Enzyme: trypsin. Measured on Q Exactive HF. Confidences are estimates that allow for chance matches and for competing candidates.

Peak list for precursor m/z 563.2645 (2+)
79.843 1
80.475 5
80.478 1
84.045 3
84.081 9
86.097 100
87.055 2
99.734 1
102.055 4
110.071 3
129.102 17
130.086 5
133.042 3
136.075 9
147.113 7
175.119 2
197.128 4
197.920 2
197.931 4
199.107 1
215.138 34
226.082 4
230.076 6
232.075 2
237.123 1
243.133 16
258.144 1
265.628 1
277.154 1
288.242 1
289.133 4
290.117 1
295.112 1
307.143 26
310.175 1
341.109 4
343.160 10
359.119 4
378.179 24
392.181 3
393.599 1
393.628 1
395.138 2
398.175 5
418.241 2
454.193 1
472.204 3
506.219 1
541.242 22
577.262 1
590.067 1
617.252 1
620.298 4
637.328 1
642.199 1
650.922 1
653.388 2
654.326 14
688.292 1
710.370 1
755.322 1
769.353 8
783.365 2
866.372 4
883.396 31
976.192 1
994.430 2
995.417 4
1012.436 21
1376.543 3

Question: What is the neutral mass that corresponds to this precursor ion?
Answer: First m/z − 1.00728, then × 2: 1124.514 Da.

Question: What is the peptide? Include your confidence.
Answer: IENDLYAC(+57.02)K (0.99)

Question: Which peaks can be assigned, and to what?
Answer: 84.045 = imm(E-H2O); 84.081 = imm(K-NH3); 86.097 = imm(L/I); 87.055 = imm(N); 102.055 = imm(E); 129.102 = y1-H2O; 130.086 = y1-NH3; 133.042 = imm(C(cam)); 136.075 = imm(Y); 147.113 = y1; 215.138 = a2; 230.076 = internal ND; 232.075 = internal AC(+57.02); 243.133 = b2; 277.154 = internal LY; 289.133 = y2-H2O; 290.117 = y2-NH3; 307.143 = y2; 341.109 = internal END-H2O; 343.160 = internal NDL; 359.119 = internal END; 378.179 = y3; 392.181 = internal DLY; 395.138 = internal YAC(+57.02); 454.193 = b4-H2O; 472.204 = b4; 541.242 = y4; 654.326 = y5; 769.353 = y6; 866.372 = y7-NH3; 883.396 = y7; 994.430 = y8-H2O; 995.417 = y8-NH3; 1012.436 = y8

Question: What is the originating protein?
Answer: Aha1_N domain-containing protein (G4V7D8), residues 49 to 57.